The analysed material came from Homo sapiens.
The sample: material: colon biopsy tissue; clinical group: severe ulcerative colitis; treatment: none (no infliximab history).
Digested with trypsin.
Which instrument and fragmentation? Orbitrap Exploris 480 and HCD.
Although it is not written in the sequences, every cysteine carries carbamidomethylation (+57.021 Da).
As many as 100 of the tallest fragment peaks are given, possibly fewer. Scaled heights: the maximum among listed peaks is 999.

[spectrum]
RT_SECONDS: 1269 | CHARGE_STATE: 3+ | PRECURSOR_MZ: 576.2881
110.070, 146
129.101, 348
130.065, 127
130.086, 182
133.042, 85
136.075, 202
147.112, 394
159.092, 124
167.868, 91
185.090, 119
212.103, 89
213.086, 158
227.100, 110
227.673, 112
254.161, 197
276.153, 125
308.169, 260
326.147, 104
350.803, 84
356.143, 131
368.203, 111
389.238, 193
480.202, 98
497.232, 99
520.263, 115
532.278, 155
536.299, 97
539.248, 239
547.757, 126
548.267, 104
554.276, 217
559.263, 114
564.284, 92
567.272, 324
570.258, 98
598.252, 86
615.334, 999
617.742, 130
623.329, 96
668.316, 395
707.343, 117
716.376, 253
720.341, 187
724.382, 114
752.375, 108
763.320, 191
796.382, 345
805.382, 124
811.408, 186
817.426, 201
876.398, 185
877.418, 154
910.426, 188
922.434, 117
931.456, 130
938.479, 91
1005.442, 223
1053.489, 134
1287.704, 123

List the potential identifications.
RPNWNQNTTPEELK
Confidence: high
Lower-ranked matches: none close

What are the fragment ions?
* 147.112 = y1
* 389.238 = y3
* 615.334 = y5
* 308.169 = y5²⁺
* 716.376 = y6
* 817.426 = y7
* 931.456 = y8
* 254.161 = b2
* 368.203 = b3
* 554.276 = b4
* 668.316 = b5
* 796.382 = b6
* 910.426 = b7
* 129.101 = y1-H2O
* 130.086 = y1-NH3
* 326.147 = b5-NH3²⁺
* 497.232 = b8-H2O²⁺
* 547.757 = b9-H2O²⁺
* 212.103 = internal PN
* 227.100 = internal PE
* 356.143 = internal PEE
* 159.092 = imm. W

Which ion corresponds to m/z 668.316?
m/z 668.316, ion b5, the first 5 residues (RPNWN), charge 1+.

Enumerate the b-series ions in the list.
b2, b3, b4, b5, b6 and b7.

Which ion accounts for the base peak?
The peak at m/z 615.334 is the ion y5, which here means the last 5 residues (PEELK), charge 1+.

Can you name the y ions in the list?
y1, y3, y5, y6, y7 and y8.